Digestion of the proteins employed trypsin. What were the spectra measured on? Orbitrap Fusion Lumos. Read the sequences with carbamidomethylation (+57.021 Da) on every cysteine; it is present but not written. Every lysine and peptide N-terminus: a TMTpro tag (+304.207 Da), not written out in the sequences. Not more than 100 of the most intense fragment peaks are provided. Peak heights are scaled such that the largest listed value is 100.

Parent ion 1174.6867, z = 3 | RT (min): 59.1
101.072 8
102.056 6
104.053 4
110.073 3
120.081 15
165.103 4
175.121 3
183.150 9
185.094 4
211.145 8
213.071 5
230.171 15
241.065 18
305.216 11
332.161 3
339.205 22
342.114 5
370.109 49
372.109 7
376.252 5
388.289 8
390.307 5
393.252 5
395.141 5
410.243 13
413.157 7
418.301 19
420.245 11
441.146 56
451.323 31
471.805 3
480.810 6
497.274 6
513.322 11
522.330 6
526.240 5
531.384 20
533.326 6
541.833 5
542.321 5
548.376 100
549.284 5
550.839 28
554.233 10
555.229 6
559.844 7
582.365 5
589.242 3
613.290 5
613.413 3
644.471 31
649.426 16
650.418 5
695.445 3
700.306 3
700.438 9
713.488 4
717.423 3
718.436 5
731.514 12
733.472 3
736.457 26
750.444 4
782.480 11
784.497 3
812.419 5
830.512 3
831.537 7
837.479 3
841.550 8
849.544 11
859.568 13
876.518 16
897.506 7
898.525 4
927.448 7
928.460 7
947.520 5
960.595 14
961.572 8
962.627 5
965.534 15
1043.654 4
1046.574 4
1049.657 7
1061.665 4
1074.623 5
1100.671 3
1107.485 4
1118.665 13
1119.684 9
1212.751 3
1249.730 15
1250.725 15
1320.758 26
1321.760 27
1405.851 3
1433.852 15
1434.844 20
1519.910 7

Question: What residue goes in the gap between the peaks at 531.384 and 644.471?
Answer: The peaks are 113.087 apart, matching leucine or isoleucine (L/I) with residue mass 113.084.

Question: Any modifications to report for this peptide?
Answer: Modifications to report: none.

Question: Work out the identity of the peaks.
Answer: 451.323 y1, 548.376 y2, 649.426 y3, 736.457 y4, 849.544 y5, 962.627 y6, 1049.657 y7, 418.301 b1, 531.384 b2, 644.471 b3, 859.568 b5, 1061.665 b7, 1249.730 b9, 1320.758 b10, 1433.852 b11, 831.537 y5-H2O, 713.488 b4-H2O, 841.550 b5-H2O, 1043.654 b7-H2O, 1100.671 b8-H2O, 390.307 a1, 1405.851 a11, 339.205 int(PLQ), 410.243 int(PLQA), 497.274 int(PLQAS), 101.072 immonium Q, 104.053 immonium M, 305.216 cleaved tag, 1250.725 b9 M+1, 1321.760 b10 M+1, 1434.844 b11 M+1

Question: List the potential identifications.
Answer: {"ILLSQTTGMAIPLQASSLDDISLLSTPK": "probable"}

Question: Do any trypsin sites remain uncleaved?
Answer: None.

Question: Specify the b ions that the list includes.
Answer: b1, b2, b3, b5, b7, b9, b10 and b11.